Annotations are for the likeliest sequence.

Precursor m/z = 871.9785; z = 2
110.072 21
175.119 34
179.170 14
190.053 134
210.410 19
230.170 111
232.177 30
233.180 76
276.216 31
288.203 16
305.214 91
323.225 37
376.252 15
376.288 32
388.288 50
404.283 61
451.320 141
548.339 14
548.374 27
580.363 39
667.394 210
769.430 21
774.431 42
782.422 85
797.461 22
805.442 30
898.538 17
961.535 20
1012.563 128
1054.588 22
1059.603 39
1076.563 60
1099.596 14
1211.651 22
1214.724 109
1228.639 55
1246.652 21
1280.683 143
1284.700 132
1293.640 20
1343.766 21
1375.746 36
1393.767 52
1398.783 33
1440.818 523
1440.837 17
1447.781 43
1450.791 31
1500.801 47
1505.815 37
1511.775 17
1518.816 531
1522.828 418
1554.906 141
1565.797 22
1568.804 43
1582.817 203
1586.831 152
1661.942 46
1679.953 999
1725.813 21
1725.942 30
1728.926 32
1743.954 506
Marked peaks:
190.053,b1
305.214,whole tag
451.320,y1
580.363,y2
667.394,y3
774.431,internal PEK(tmtpro)D
782.422,y4
961.535,b5
1012.563,b6-CH4SO
1076.563,b6
1099.596,b7-CH4SO
1214.724,y5
1228.639,b8-CH4SO
1343.766,y6
1440.818,y7
Peptide call: (ac)-M(ox)LPEK(tmtpro)DSEK(tmtpro)
How sure: 99%
Formula: C63[13C]14H129N13[15N]4O25S
Mass error: +0.4 ppm
Cleavages seen: 8 of 8
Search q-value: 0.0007
From protein: N-acyl-aliphatic-L-amino acid amidohydrolase (ACY1, A0A9F2NBI0)
Protein positions: 1-9
Observed mass: 1741.942 Da

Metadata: In terms of species, the sample is from Python bivittatus. Conditions of this sample: material: heart ventricle tissue; mixed: pooled feeding timepoints (TMT multiplex). The protease used was trypsin. Mass spectrometer used: Q Exactive HF-X. Charge deconvolution was applied to those fragments whose charge was readable.